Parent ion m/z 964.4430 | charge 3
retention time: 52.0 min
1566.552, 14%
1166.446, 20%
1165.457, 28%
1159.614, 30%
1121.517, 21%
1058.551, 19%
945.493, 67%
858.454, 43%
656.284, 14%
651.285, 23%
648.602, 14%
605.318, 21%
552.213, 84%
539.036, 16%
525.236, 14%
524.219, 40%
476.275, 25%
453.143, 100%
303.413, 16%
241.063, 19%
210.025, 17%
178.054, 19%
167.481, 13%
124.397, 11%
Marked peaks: y4 at 476.275, y5 +E at 605.318, y8 +GPV at 858.454, y9 +S at 945.493, y11 +TI at 1159.614, b2 +C(pyrocam)P at 241.063, b4 +PD at 453.143, b5 +V at 552.213, b6 +V at 651.285, a5 at 524.219
First choice: C(pyrocam)PPDVVPAC(cam)HNSNDSVTISGPVESLEK
Certainty: 40%
Could also be: anything else, 60%

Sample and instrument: The proteins were cleaved with trypsin. Spectra from Q Exactive, fragmentation method HCD.